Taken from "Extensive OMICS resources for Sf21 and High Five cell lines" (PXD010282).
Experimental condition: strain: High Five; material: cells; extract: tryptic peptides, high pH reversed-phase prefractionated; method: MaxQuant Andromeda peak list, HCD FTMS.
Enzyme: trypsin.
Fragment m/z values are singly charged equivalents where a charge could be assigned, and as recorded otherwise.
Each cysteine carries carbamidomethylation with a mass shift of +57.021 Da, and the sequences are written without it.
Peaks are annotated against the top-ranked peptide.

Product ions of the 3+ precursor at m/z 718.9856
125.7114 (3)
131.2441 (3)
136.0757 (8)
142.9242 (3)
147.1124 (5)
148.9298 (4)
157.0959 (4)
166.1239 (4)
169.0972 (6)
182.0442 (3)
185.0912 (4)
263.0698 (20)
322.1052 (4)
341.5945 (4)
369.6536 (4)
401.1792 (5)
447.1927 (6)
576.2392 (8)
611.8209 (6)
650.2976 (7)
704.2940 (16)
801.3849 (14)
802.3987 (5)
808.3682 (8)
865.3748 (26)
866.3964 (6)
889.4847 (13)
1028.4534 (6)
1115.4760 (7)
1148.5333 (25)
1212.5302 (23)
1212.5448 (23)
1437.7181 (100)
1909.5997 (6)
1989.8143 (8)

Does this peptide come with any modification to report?
Yes, the peptide carries oxidation on M2 and oxidation on M18.

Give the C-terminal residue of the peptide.
R (arginine).

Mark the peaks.
650.2976 y5 | 808.3682 y7 | 865.3748 y8 | 1028.4534 y9 | 1115.4760 y10 | 1212.5302 y11 | 263.0698 b2 | 447.1927 b4 | 576.2392 b5 | 704.2940 b6 | 801.3849 y8-CH4SO | 1148.5333 y11-CH4SO | 136.0757 Y immonium

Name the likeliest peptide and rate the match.
DM(ox)LAEQPAAPSYGSAAQM(ox)ER - almost certain, 99%

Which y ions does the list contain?
y5, y7, y8, y9, y10 and y11.